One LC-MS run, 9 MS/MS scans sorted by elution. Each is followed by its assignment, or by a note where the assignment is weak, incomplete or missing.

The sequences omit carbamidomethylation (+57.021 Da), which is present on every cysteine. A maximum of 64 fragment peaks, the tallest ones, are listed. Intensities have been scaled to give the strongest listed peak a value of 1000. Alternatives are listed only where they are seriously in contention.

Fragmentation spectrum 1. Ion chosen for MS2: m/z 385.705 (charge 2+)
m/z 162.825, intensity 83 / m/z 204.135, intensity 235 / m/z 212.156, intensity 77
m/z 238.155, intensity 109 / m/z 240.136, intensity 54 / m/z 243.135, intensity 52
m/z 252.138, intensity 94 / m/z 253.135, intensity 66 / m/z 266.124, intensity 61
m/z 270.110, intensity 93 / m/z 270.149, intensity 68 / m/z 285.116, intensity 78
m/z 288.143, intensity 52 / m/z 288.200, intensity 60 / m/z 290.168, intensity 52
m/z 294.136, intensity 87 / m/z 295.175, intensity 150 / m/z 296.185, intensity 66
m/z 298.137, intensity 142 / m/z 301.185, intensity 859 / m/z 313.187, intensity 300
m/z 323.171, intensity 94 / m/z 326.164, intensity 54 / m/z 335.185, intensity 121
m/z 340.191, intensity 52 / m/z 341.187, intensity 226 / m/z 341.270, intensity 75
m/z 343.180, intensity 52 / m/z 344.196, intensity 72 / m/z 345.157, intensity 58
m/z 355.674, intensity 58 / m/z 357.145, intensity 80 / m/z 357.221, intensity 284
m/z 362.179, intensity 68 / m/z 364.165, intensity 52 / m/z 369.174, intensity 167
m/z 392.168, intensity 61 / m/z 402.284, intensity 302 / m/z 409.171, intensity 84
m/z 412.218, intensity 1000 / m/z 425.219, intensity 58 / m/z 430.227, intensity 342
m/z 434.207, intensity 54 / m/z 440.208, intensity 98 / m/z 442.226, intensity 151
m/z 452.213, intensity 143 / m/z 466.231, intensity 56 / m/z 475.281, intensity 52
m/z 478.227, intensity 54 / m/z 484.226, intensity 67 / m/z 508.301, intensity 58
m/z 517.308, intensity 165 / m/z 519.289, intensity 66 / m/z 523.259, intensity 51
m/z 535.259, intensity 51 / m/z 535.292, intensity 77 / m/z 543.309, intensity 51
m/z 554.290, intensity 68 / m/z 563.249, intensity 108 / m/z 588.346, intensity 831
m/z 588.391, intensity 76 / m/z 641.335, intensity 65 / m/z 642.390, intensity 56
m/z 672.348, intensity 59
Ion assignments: 204.135: y2; 301.185: y3; 313.187: a4; 323.171: b4-H2O; 335.185: y7-H2O++; 341.187: b4; 412.218: y4-H2O; 430.227: y4; 452.213: b5-H2O; 543.309: y5
Matches:
* T(-h2o)GSIEPGK	about even, 45%
* TGS(-h2o)IEPGK	about even, 40%
Too few site-determining ions to place the modification firmly.
Source protein: Imidazolonepropionase related amidohydrolase (CCNA_02050, A0A0H3C824)
Taxon: Caulobacter vibrioides
Neutral mass: 769.395 Da

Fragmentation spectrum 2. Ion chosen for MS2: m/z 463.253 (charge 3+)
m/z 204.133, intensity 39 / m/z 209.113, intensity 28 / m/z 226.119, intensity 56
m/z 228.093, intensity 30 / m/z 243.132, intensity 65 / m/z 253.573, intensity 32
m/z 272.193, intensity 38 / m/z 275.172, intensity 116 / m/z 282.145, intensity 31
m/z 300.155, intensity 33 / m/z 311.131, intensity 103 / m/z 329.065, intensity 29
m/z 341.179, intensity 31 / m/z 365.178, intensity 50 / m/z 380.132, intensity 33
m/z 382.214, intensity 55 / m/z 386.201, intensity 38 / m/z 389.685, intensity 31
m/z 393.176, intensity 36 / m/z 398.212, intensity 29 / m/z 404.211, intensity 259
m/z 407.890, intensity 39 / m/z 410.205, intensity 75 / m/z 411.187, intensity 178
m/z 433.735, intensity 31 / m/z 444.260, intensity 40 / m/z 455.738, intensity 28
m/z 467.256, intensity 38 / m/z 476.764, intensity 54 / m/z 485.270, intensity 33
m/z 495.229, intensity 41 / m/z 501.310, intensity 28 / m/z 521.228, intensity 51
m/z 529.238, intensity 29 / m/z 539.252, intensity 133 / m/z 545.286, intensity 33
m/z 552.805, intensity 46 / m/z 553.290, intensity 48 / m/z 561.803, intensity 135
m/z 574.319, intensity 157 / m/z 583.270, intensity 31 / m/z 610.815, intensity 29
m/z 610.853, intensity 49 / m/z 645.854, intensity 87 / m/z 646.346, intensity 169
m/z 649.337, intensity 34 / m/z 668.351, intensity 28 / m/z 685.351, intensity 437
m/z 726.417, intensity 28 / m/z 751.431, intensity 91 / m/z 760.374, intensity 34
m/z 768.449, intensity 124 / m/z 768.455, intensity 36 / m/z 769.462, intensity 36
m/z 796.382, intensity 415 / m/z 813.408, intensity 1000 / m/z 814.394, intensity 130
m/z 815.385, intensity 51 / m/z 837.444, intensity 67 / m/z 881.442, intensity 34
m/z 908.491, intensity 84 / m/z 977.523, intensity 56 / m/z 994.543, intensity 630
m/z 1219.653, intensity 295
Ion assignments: 444.260: y4; 552.805: y10-H2O++; 553.290: y10-NH3++; 561.803: y10++; 645.854: y12++; 751.431: y7-NH3; 768.449: y7; 977.523: y9-NH3; 994.543: y9; 1219.653: y11
Matches:
* PAPQPEPARPTAR	almost certain, 99%
Modified residues: none
Chemical formula: C60H98N20O18
Monoisotopic mass: 1386.7368 Da
Source protein: Cell division protein FtsZ (ftsZ, B8H080)
Taxon: Caulobacter vibrioides
Neutral mass: 1386.737 Da
Order not shown by the fragments: P5-E6, P7-R9, P10-R13

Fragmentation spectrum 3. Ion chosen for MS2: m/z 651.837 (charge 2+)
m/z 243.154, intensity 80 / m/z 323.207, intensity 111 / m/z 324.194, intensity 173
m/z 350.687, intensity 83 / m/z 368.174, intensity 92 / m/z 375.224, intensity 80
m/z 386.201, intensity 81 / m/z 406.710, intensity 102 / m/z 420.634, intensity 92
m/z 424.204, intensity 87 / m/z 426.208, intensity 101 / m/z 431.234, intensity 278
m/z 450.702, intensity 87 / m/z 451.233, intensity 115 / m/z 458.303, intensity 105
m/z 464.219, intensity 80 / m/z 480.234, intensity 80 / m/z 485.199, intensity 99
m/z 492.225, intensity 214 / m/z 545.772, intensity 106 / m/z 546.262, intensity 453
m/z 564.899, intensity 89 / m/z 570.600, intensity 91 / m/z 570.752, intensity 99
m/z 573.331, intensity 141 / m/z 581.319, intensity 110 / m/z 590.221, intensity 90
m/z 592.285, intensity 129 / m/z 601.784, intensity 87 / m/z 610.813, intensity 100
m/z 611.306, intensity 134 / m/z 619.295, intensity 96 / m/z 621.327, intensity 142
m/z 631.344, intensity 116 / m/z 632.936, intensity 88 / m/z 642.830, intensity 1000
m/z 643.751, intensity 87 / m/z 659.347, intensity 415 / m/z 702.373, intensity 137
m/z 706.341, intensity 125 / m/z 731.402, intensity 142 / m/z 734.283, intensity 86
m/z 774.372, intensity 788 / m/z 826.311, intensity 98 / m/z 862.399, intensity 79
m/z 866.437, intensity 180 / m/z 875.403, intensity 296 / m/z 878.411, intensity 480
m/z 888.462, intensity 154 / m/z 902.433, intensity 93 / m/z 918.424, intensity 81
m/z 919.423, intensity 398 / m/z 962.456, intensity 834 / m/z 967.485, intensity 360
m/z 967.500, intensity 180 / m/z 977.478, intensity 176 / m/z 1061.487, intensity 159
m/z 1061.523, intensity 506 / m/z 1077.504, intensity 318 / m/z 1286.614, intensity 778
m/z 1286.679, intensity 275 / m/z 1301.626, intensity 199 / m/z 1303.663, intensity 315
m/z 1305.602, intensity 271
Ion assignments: 323.207: b3-H2O; 324.194: b3-NH3; 431.234: y4; 546.262: y5; 642.830: p-H2O++; 659.347: y6; 774.372: y7; 962.456: y9; 1061.523: y10
Matches:
* QLVSTDLN(deam)GQAR	almost certain, 98%
Modified residues: deamidation on N8
Chemical formula: C53H91N17O21
Monoisotopic mass: 1301.6575 Da
Source protein: TolB protein (CCNA_00115, A0A0H3C2S9)
Taxon: Caulobacter vibrioides
Neutral mass: 1301.659 Da
Order not shown by the fragments: Q1-L2, S4-T5, G9-R12

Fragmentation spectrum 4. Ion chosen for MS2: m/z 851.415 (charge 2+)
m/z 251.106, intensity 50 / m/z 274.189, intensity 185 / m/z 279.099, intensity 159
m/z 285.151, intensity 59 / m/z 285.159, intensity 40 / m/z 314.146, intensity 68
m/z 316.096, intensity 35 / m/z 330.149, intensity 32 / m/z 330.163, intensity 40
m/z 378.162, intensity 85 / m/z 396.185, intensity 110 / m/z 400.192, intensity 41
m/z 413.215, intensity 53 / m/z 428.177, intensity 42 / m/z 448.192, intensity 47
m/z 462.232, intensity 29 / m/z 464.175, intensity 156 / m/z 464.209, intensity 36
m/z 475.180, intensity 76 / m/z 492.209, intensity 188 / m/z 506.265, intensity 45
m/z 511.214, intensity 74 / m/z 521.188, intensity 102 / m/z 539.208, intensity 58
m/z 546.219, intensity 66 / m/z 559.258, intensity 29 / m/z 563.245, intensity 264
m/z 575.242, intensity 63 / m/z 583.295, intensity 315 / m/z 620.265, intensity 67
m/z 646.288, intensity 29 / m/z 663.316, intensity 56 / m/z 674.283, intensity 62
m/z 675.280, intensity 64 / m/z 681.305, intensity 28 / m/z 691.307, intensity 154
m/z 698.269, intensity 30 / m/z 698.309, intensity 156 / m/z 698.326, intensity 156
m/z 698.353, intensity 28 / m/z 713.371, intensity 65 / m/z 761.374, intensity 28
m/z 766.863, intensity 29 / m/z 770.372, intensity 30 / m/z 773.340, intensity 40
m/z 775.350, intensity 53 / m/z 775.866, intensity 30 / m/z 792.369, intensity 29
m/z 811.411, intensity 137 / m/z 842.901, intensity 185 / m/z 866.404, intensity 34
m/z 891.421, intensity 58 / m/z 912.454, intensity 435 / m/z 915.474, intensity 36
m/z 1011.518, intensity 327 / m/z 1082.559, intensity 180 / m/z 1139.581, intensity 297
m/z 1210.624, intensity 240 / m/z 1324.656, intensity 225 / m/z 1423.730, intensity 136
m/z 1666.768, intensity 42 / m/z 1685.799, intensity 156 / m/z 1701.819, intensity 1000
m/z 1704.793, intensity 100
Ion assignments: 251.106: a2; 274.189: y2; 279.099: b2; 314.146: internal NAGA; 378.162: b3; 475.180: b4-NH3; 492.209: b4; 506.265: y9++; 546.219: b5-NH3; 563.245: b5; 583.295: y5; 620.265: b6; 674.283: b7-NH3; 681.305: y6-NH3; 691.307: b7; 698.326: y6; 761.374: y15-NH3++; 773.340: b8-NH3; 811.411: y7; 842.901: p-NH3++; 891.421: b9; 912.454: y8; 1011.518: y9; 1082.559: y10; 1139.581: y11; 1210.624: y12; 1324.656: y13; 1423.730: y14; 1701.819: p
Matches:
* YDVNAGAVTIDGHDVR	almost certain, 99%
Modified residues: none
Chemical formula: C72H112N22O26
Monoisotopic mass: 1700.8118 Da
Source protein: Phospholipid-lipopolysaccharide ABC transporter (CCNA_00307, A0A0H3C504)
Taxon: Caulobacter vibrioides
Neutral mass: 1700.815 Da
Peptide ends: one end was not made by the enzyme
Order not shown by the fragments: Y1-D2, G12-D14, V15-R16

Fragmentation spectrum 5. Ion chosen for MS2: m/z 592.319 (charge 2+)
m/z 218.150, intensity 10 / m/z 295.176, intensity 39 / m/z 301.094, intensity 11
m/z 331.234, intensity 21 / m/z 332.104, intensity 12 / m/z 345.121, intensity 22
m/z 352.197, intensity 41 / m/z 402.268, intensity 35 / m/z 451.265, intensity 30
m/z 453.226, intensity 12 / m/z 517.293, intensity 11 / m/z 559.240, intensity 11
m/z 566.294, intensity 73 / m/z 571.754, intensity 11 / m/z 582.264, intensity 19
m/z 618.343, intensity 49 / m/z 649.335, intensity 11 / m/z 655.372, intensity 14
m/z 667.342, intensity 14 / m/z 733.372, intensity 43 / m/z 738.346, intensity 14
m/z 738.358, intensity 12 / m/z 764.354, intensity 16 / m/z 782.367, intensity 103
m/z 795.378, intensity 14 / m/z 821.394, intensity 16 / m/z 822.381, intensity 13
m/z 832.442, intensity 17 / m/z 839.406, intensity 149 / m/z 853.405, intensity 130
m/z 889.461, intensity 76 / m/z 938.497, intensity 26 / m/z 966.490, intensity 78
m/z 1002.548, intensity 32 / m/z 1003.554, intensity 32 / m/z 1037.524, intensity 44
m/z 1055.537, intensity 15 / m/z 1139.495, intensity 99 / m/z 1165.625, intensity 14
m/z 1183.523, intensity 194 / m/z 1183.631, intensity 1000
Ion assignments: -
Matches: unassigned
Neutral mass: 1182.623 Da

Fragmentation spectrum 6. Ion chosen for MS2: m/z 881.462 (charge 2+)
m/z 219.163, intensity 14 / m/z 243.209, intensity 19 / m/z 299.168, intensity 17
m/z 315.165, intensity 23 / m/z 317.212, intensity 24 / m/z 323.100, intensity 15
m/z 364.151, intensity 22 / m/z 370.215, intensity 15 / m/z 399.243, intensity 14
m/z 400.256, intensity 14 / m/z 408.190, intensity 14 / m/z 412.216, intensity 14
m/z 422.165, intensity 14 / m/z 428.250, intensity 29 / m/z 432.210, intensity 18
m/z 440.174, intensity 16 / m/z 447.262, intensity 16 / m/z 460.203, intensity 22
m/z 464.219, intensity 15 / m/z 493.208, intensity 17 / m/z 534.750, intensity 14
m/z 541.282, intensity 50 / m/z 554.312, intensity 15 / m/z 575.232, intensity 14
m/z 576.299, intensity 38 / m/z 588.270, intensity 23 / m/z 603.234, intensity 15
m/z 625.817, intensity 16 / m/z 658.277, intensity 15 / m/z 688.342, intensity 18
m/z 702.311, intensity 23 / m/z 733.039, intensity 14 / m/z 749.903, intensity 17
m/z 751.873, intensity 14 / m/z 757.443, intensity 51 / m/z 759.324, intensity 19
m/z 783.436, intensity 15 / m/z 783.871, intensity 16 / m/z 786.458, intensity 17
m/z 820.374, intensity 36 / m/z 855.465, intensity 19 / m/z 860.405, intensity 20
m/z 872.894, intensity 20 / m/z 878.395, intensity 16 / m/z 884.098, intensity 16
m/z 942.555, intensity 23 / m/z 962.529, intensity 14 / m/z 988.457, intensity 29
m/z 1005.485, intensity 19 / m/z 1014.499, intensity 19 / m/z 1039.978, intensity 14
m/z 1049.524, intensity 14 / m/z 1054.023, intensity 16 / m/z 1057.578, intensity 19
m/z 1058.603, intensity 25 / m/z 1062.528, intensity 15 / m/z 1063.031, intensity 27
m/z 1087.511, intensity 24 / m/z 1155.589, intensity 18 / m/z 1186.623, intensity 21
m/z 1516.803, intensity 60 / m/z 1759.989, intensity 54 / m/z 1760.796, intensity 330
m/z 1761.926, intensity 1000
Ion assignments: 317.212: y3; 428.250: y4-H2O; 576.299: b5; 757.443: y7; 820.374: b7; 942.555: y9; 988.457: b9-NH3; 1005.485: b9; 1057.578: y10; 1186.623: y11; 1761.926: p
Matches:
* FVSELEN(deam)GKPTLELGK	about even, 55%
Neutral mass: 1760.909 Da

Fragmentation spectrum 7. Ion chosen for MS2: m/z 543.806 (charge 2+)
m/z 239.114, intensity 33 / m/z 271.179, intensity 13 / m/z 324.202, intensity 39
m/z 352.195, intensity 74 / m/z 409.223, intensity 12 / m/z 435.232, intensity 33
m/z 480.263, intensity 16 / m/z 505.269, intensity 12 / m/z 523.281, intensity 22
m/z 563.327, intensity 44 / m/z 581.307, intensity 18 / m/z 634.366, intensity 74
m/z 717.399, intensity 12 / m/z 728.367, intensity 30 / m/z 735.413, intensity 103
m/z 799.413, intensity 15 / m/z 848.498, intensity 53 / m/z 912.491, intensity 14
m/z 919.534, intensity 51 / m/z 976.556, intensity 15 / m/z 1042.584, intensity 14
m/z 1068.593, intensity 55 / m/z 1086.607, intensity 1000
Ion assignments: -
Matches: none found
Neutral mass: 1085.597 Da

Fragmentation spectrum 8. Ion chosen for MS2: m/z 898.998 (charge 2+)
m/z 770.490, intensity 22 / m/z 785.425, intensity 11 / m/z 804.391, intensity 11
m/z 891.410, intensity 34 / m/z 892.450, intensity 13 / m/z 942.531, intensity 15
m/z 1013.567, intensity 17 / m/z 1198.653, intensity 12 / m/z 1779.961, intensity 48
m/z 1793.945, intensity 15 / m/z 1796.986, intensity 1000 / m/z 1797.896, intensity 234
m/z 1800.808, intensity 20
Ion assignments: 770.490: y7; 942.531: y9; 1013.567: y10; 1198.653: y12; 1796.986: p
Matches:
* KLLDQ(deam)GQAGDNVGVLLR	about even, 50%
* KLLDQGQAGDNVGVLLR isolated at M+1	less likely, 30%
Deamidation and a 13C precursor both add about 1 Da.
Neutral mass: 1795.981 Da

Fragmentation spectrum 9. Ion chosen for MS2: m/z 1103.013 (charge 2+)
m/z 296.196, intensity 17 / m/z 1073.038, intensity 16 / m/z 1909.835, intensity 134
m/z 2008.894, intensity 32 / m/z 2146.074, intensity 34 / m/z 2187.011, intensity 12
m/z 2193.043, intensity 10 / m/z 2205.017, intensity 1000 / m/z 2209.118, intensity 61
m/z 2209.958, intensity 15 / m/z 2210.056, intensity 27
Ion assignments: 296.196: b3; 1909.835: y19; 2008.894: y20; 2205.017: p
Matches:
* PVVPGSDGGVSTEEEAFEAAEK	about even, 60%
Neutral mass: 2204.011 Da

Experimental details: The specimen is from Caulobacter vibrioides NA1000. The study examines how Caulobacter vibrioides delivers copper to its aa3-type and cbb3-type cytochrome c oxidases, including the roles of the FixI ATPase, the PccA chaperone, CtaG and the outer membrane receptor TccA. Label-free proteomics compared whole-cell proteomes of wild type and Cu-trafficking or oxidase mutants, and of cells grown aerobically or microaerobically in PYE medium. Sample conditions: strain: NA1000; material: whole cells. The protease here was trypsin. MS used: timsTOF Pro.